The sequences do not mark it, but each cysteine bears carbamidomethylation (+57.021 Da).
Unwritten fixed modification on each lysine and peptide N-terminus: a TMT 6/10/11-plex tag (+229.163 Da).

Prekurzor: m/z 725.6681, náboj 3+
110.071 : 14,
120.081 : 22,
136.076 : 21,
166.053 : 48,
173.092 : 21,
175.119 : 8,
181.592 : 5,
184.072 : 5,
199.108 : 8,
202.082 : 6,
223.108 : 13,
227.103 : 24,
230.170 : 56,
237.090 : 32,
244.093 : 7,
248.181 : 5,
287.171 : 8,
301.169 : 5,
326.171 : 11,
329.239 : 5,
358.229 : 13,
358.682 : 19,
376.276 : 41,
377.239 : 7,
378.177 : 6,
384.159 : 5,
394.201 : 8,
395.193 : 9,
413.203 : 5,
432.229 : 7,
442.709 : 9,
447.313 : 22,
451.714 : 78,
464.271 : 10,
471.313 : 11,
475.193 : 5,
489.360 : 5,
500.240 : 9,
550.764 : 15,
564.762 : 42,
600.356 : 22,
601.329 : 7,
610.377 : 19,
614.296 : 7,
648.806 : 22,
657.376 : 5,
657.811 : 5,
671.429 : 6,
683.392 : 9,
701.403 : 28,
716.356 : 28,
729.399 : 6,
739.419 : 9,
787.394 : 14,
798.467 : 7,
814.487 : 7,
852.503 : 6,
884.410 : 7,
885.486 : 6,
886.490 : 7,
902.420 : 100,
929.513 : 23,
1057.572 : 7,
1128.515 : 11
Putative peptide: FSHDADPEVSYNSIFAM[Oxidation]
Chance of being right: 0.99
Elemental formula: C94[13C]4H140N21[15N]O32S
Calculated monoisotopic mass: 2173.9829 Da
Explained intensity: 65%
Cleavages seen: 13 of 16
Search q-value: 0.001
Order not shown by the fragments: Y11-I14
Fragment assignments:
  166.053 y1
  237.090 y2
  384.159 y3
  377.239 b1
  464.271 b2
  601.329 b3
  301.169 b3^2+
  716.356 b4
  358.682 b4^2+
  787.394 b5
  394.201 b5^2+
  902.420 b6
  451.714 b6^2+
  500.240 b7^2+
  1128.515 b8
  564.762 b8^2+
  614.296 b9^2+
  657.811 b10^2+
  173.092 y2-CH4SO
  884.410 b6-H2O
  442.709 b6-H2O^2+
  648.806 b10-H2O^2+
  184.072 internal-NS-H2O
  199.108 internal-PE-CO
  202.082 internal-NS
  227.103 internal-PE
  326.171 internal-PEV
  413.203 internal-PEVS
  110.071 immonium H
  120.081 immonium F
  136.076 immonium Y
  230.170 intact tag

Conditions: Organism of origin: Sus scrofa domesticus. Conditions of this sample: material: lung tissue; tmt mix: control and hydrogen sulfide inhalation lung samples; fraction: fraction 4. The peptides come from proteins digested with trypsin. Fragmentation: HCD; instrument: Orbitrap Fusion Lumos.